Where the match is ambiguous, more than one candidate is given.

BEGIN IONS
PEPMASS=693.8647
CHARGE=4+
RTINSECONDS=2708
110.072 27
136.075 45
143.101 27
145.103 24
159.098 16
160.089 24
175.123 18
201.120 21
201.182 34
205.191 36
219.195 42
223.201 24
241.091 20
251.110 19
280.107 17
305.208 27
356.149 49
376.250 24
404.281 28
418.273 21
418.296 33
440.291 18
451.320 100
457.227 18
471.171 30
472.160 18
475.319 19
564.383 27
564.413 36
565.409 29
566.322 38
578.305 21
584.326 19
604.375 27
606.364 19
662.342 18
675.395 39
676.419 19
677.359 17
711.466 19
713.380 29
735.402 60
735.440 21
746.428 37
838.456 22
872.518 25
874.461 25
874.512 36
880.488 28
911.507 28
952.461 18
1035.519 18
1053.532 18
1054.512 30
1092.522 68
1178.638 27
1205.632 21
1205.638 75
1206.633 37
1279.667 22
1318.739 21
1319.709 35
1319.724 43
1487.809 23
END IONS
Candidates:
1. [iTRAQ8plex]-AVMEHYGLIPEEDIC[Carbamidomethyl]FIK[iTRAQ8plex] [99%]
Modified residues: an iTRAQ 8-plex tag on the N-terminus, carbamidomethylation on C15 and an iTRAQ 8-plex tag on K18
Molecular formula: C112[13C]14H198N28[15N]2O35S2
Precursor mass error: -6.9 ppm
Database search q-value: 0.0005
Protein: Deoxynucleoside triphosphate triphosphohydrolase SAMHD1 (SAMHD1, A0ABI8AJ15)
Organism: Felis catus
Order not fixed by the main ion series: H5-Y6, G7-L8, P10-C15
Peak labels: 451.320 [y1 +K[iTRAQ8plex]] | 564.413 [y2 +I] | 711.466 [y3 +F] | 376.250 [b1 +[iTRAQ8plex]-A] | 475.319 [b2 +V] | 606.364 [b3 +M] | 735.402 [b4 +E] | 1035.519 [b6 +HY] | 1205.632 [b8 +GL] | 1318.739 [b9 +I] | 356.149 [internal-PEE] | 471.171 [internal-PEED] | 110.072 [Imm-H] | 136.075 [Imm-Y]

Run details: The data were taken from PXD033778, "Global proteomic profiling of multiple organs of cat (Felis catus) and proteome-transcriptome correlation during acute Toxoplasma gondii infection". Material from Felis catus was analysed. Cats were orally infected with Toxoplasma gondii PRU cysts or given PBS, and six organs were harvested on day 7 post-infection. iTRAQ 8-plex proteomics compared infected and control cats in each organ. Sample conditions: time: 7 days post-infection. The digesting enzyme was trypsin. MS used: TripleTOF 5600.